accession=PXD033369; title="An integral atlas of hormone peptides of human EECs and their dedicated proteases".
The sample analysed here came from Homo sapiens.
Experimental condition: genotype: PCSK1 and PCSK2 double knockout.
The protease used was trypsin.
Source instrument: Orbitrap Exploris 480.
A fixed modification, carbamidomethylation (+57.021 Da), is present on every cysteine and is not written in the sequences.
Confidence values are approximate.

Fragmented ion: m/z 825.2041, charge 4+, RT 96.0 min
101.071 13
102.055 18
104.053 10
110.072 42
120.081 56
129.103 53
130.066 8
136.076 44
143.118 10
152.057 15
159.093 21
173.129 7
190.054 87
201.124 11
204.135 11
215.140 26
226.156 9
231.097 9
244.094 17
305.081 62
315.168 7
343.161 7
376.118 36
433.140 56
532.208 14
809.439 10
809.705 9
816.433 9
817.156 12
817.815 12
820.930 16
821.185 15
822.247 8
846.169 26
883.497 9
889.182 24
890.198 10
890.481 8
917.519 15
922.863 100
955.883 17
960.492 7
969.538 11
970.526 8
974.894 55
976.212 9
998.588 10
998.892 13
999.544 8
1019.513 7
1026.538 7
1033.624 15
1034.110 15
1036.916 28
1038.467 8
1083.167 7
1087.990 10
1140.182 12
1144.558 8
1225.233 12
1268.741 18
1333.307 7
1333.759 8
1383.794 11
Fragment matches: 204.135 [y2], 1033.624 [y19 2+], 1083.167 [y20 2+], 1140.182 [y21 2+], 1225.233 [y23 2+], 817.156 [y23 3+], 1268.741 [y24 2+], 846.169 [y24 3+], 889.182 [y25 3+], 1383.794 [y26 2+], 922.863 [y26 3+], 955.883 [y27 3+], 974.894 [y28 3+], 998.588 [y29 3+], 1036.916 [y30 3+], 190.054 [b1], 305.081 [b2], 376.118 [b3], 433.140 [b4], 532.208 [b5], 129.103 [y1-H2O], 820.930 [precursor-NH3 4+], 173.129 [int VT-CO], 201.124 [int VT], 215.140 [int TL], 231.097 [int TE], 244.094 [int DAG], 315.168 [int NVT], 343.161 [int DAGV], 102.055 [immonium E], 104.053 [immonium M], 110.072 [immonium H], 821.185 [precursor-NH3 4+ M+1]
Suggested sequence: (+42.01)-M(+15.99)DAGVTESGLNVTLTIRLLMHGKEVGSIIGK, probable
Modified residues: acetylation on the N-terminus and oxidation on M1 | Calculated monoisotopic mass: 3296.7472 Da | Precursor error: +12.1 ppm | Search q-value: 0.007 | Protein match: Poly(rC)-binding protein 1 (PCBP1, Q15365) | Protein positions: 1-31 | Observed mass: 3296.787 Da